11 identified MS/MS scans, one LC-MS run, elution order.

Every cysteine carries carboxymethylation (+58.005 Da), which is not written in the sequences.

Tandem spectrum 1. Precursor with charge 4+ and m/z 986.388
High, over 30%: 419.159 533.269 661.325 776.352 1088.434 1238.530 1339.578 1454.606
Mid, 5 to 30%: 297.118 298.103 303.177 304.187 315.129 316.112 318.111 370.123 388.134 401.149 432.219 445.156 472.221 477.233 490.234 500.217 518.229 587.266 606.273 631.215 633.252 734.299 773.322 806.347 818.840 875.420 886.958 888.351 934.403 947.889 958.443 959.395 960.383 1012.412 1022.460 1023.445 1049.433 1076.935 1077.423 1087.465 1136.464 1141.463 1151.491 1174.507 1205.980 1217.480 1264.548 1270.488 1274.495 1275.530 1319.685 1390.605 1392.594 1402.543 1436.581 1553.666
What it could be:
1) GEEEGEKEAEEGQEEEEEEEDEGAKSDQAEEGGSEK selected as M+1	85%
2) GEEEGEKEAEEGQ(+0.98)EEEEEEEDEGAKSDQAEEGGSEK	15%
Modified residues: none
Theoretical neutral mass: 3940.5374 Da
From protein: Neurofilament medium polypeptide (NEFM, A0A8I3WVA2)
Species: Callithrix jacchus
Explained peaks, assuming the first: 1088.434 is b10, 959.395 is b9, 1217.480 is b11, 1136.464 is y11, 1205.980 is y22^2, 1076.935 is y20^2, 1012.412 is y19^2, 316.112 is b3, 1141.463 is y21^2, 477.233 is y5, 606.273 is y6, 947.889 is y18^2, 934.403 is y9, 1274.495 is b12, 298.103 is b3-18, 1402.543 is b13, 1392.594 is y14, 1270.488 is y23^2, 888.351 is b8, 445.156 is b4, 806.347 is y8, 631.215 is b6, 388.134 is internal-EEE, 370.123 is internal-EEE-18, 315.129 is internal-EGQ, 1049.433 is y10, 818.840 is y16^2, 1264.548 is y12, 297.118 is internal-EGQ-18

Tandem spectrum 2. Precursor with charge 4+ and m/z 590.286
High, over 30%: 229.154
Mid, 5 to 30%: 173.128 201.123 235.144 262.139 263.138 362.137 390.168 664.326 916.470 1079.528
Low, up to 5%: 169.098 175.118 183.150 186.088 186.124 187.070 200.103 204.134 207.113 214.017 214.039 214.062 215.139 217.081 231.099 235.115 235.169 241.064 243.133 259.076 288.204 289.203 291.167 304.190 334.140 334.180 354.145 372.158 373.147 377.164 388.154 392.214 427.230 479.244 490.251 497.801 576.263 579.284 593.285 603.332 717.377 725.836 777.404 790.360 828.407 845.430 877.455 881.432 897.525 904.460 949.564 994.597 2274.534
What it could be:
1) RHAEQERDELADEIANSTSGK selected as M+2	90%
Modified residues: none
Theoretical neutral mass: 2355.1051 Da
From protein: Myosin-10 (MYH10, U3EDP2)
Species: Callithrix jacchus
Explained peaks: 664.326 is y7, 790.360 is b13^2, 593.285 is y6, 725.836 is b12^2, 291.167 is y3, 576.263 is b9^2, 777.404 is y8, 392.214 is y4, 186.124 is y2-18, 479.244 is y5, 204.134 is y2

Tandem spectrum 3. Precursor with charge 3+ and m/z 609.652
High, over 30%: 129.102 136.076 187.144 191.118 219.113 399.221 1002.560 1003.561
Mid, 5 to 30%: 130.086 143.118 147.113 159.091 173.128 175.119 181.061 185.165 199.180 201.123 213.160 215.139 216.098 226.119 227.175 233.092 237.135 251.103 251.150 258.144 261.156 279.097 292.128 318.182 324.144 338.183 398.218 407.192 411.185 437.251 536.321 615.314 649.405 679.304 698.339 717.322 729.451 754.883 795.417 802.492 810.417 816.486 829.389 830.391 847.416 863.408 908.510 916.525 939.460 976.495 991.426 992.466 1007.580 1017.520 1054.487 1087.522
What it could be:
1) FAVLYQQLDEKDQTK selected as M+1	90%
Modified residues: none
Theoretical neutral mass: 1824.9258 Da
From protein: Receptor-type tyrosine-protein phosphatase zeta (PTPRZ1, A0A8I4A2K4)
Species: Callithrix jacchus
Explained peaks: 136.076 is imm. Y, 129.102 is y1-18, 219.113 is b2, 191.118 is a2, 147.113 is y1, 130.086 is y1-17, 698.339 is y11^2, 863.408 is y7, 976.495 is y8, 795.417 is y13-18^2, 754.883 is y12^2, 1087.522 is y9-17, 318.182 is b3

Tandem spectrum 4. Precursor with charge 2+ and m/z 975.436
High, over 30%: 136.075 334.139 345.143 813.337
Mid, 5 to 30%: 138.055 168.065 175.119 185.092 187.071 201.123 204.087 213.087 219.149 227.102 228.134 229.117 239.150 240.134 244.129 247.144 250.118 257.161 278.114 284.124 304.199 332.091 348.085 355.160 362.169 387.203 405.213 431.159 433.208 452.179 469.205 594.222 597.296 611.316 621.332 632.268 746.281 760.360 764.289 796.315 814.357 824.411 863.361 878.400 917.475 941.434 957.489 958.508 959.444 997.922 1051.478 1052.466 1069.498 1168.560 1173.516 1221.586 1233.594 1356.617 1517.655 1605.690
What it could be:
1) ADFVCSTVQKPDAANYY	99%
Modified residues: only the fixed ones
Theoretical neutral mass: 1948.8513 Da
From protein: Anillin (ANLN, F7HYW3)
Species: Callithrix jacchus
Specificity: one end was not made by the enzyme
Explained peaks: 334.139 is b3, 136.075 is imm. Y, 345.143 is y2, 813.337 is y7, 250.118 is internal-NY-28, 405.213 is a4, 941.434 is y8, 433.208 is b4, 219.149 is internal-FV-28, 1517.655 is y13, 278.114 is internal-NY, 355.160 is internal-PDAA, 201.123 is internal-TV, 1052.466 is y9-17, 187.071 is b2, 632.268 is internal-PDAANY, 469.205 is internal-PDAAN, 257.161 is internal-QK, 594.222 is b5, 247.144 is internal-FV, 284.124 is internal-PDA, 1051.478 is y9-18, 228.134 is internal-VQ, 863.361 is b8-18, 764.289 is b7-18, 1168.560 is y10, 185.092 is internal-PD-28, 213.087 is internal-PD, 1069.498 is y9, 796.315 is y7-17, 362.169 is internal-DFV

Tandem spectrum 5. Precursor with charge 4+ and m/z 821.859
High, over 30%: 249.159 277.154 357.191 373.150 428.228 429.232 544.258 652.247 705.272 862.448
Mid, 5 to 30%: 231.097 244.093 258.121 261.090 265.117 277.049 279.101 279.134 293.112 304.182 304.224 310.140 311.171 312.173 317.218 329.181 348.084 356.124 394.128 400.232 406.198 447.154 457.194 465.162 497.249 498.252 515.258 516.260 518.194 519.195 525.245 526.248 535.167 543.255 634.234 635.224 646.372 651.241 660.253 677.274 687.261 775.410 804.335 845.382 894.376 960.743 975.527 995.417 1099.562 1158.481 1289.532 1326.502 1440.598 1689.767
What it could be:
1) IYEPTEEECEWKPDEEDEISEELKEK	90%
Modified residues: only the fixed ones
Theoretical neutral mass: 3283.4126 Da
Specificity: one end was not made by the enzyme
Explained peaks: 249.159 is a2, 277.154 is b2, 862.448 is y7, 1689.767 is y14, 406.198 is b3, 975.527 is y8, 894.376 is y21^3, 845.382 is y14^2, 775.410 is y6, 646.372 is y5

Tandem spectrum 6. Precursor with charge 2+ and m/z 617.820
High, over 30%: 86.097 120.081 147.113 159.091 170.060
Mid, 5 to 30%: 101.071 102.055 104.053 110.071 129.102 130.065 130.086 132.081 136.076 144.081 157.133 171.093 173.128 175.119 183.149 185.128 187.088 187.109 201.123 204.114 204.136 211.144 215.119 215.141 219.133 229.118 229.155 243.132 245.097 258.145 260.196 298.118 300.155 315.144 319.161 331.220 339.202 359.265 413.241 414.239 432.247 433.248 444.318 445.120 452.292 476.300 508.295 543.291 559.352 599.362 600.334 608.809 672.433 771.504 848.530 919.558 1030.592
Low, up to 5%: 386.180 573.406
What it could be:
1) CGPM(+15.99)VLDALIK selected as M+1	99%
Modified residues: oxidation on M4
Theoretical neutral mass: 1232.6145 Da
Explained peaks: 86.097 is imm. L/I, 147.113 is y1, 129.102 is y1-18, 260.196 is y2, 508.295 is y9^2, 130.086 is y1-17, 672.433 is y6, 771.504 is y7, 104.053 is imm. M, 444.318 is y4, 445.120 is b4-18, 300.155 is internal-LDA, 476.300 is y9-64^2, 559.352 is y5, 608.809 is p-17^2, 413.241 is internal-LDAL

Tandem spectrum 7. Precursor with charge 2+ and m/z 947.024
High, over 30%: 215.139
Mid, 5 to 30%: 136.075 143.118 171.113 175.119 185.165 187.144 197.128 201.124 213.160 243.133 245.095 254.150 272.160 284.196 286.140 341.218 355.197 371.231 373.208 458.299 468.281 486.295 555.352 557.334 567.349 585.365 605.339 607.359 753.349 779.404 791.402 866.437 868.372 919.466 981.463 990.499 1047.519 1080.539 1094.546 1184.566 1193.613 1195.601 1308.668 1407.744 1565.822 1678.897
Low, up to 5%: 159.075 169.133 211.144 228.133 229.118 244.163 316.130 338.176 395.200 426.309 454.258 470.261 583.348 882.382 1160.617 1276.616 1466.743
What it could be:
1) TLTGIVIDSGDGVTHVIPV	85%
Modified residues: none
Theoretical neutral mass: 1892.0255 Da
Specificity: one end was not made by the enzyme
Explained peaks: 215.139 is b2, 187.144 is a2, 355.197 is b4-18, 468.281 is b5-18, 272.160 is internal-LTG, 373.208 is b4, 1678.897 is b17, 567.349 is b6-18, 486.295 is b5, 458.299 is a5, 1195.601 is y12, 371.231 is internal-TGIV, 1308.668 is y13, 1565.822 is b16, 1407.744 is y14, 585.365 is b6, 254.150 is internal-LTG-18, 197.128 is b2-18, 1466.743 is b15, 395.200 is internal-GVTH

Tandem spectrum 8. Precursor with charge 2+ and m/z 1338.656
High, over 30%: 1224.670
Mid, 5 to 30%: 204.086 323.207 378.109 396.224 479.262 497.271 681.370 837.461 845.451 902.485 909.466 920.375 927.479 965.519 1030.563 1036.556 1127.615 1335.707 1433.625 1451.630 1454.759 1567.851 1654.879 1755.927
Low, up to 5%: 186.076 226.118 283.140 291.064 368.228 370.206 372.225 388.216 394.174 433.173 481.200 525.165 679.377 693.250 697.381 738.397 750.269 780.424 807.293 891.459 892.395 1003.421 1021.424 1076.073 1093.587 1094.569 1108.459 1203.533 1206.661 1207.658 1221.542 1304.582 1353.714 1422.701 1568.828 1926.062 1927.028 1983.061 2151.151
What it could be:
1) FSCEPAGGLTSLTEPPKGPGFGVQAGL selected as M+1	99%
Modified residues: only the fixed ones
Theoretical neutral mass: 2674.2949 Da
From protein: NADH dehydrogenase [ubiquinone] flavoprotein 2, mitochondrial (NDUFV2, F7C7K1)
Species: Callithrix jacchus
Explained peaks: 1224.670 is y13, 1454.759 is y15, 1755.927 is y18, 1654.879 is y17, 902.485 is y10, 845.451 is y9, 920.375 is b9, 1127.615 is y12, 323.207 is internal-PPK, 396.224 is internal-PAGGL, 1030.563 is y11, 1567.851 is y16, 1335.707 is y14-18, 1433.625 is b14-18, 378.109 is b3-18, 497.271 is internal-PAGGLT, 1451.630 is b14, 1353.714 is y14, 370.206 is y4-18, 1983.061 is y21, 226.118 is internal-PAG, 2151.151 is y23, 291.064 is internal-CE, 1207.658 is y13-17, 525.165 is b4, 1076.073 is y23^2, 1021.424 is b10, 388.216 is y4, 283.140 is internal-PAGG, 1221.542 is b12, 807.293 is b8, 693.250 is b6, 750.269 is b7, 1304.582 is b13-18, 1203.533 is b12-18, 1108.459 is b11, 1003.421 is b10-18

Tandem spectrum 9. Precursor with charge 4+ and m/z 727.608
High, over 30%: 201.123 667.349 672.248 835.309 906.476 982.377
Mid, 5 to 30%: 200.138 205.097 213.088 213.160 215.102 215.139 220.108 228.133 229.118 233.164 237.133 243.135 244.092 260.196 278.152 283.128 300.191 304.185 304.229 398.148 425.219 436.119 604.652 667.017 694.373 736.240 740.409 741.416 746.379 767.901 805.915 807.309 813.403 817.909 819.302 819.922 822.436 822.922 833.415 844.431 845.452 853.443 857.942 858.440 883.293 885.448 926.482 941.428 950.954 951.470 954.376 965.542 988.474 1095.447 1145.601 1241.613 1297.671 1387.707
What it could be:
1) VHCCLYFIPATGHSLRPLDIEFMK selected as M+1	90%
Modified residues: only the fixed ones
Theoretical neutral mass: 2905.3965 Da
Explained peaks: 906.476 is y16^2, 982.377 is b7, 835.309 is b6, 672.248 is b5, 667.349 is y5, 201.123 is internal-SL, 604.652 is y16^3, 237.133 is b2, 954.376 is a7, 822.436 is y14^2, 425.219 is y3, 1095.447 is b8, 278.152 is y2, 858.440 is y15^2+i, 229.118 is internal-LD, 857.942 is y15^2, 807.309 is a6, 1241.613 is b21^2, 215.139 is internal-IE-28, 243.135 is internal-IE, 398.148 is b3, 436.119 is internal-CCL

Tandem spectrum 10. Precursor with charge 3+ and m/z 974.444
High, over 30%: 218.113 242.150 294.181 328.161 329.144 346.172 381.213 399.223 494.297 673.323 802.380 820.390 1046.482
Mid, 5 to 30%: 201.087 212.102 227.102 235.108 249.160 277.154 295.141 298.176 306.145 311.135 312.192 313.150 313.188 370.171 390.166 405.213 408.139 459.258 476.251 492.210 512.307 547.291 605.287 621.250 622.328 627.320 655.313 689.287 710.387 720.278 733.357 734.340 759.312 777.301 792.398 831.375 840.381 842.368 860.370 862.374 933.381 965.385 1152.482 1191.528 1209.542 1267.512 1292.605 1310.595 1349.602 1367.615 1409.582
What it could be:
1) SPLTICFPEYTGPNTYEDAAAYIQAQ	99%
Modified residues: only the fixed ones
Theoretical neutral mass: 2920.3113 Da
From protein: Guanine nucleotide-binding protein G(o) subunit alpha (GNAO1, A0A2R8P4V7)
Species: Callithrix jacchus
Specificity: one end was not made by the enzyme
Explained peaks: 218.113 is y2, 820.390 is b7, 328.161 is y3-18, 802.380 is b7-18, 381.213 is b4-18, 494.297 is b5-18, 346.172 is y3, 242.150 is internal-IQ, 1046.482 is b9, 329.144 is y3-17, 399.223 is b4, 294.181 is internal-PLT-18, 673.323 is b6, 1209.542 is b10, 201.087 is y2-17, 1310.595 is b11, 405.213 is internal-YIQ, 512.307 is b5, 249.160 is internal-YI-28, 1367.615 is b12, 227.102 is internal-PE, 459.258 is y4, 298.176 is b3, 313.188 is internal-IQA, 235.108 is internal-AY, 476.251 is internal-AYIQ, 306.145 is internal-AAY, 1191.528 is b10-18, 277.154 is internal-YI, 655.313 is b6-18, 792.398 is a7, 720.278 is internal-PNTYED, 390.166 is internal-PEY, 1349.602 is b12-18, 605.287 is y5-17, 312.192 is internal-PLT, 313.150 is internal-PNT, 370.171 is internal-TGPN, 212.102 is internal-PN, 408.139 is internal-YED, 295.141 is internal-PNT-18, 733.357 is internal-PLTICF

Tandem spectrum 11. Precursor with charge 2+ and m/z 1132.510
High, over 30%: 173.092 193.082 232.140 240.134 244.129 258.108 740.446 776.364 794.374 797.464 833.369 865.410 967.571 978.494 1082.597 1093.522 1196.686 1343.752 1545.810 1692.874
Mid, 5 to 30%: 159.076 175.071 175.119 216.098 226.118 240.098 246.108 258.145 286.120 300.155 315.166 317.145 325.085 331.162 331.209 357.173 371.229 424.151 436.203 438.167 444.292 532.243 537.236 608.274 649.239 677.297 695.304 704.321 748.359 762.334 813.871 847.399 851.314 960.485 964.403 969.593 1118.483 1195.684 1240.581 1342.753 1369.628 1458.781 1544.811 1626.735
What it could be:
1) EKLCYVALDFEQEMATAASS	99%
Modified residues: only the fixed ones
Theoretical neutral mass: 2263.0025 Da
Specificity: one end was not made by the enzyme
Explained peaks: 978.494 is b8, 794.374 is b6, 776.364 is b6-18, 865.410 is b7, 244.129 is internal-ATA, 1093.522 is b9, 240.134 is b2-18, 193.082 is y2, 960.485 is b8-18, 847.399 is b7-18, 371.229 is b3, 1369.628 is b11, 813.871 is b13^2, 1626.735 is b13, 537.236 is internal-LCYV, 226.118 is internal-ATA-18, 695.304 is b5, 677.297 is b5-18, 258.145 is b2, 532.243 is b4, 315.166 is internal-ATAA, 1240.581 is b10, 424.151 is internal-CYV, 436.203 is y5, 438.167 is internal-LCY, 246.108 is y3-18, 175.071 is y2-18, 300.155 is internal-ALD, 331.162 is internal-TAAS, 317.145 is y4-18

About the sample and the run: Species listed for the study: Callithrix jacchus and Mus musculus. Sample conditions: health: normal; time: adult; extract: postsynaptic density fraction. Proteins were digested with trypsin. Spectra were recorded on Q Exactive HF-X using HCD fragmentation.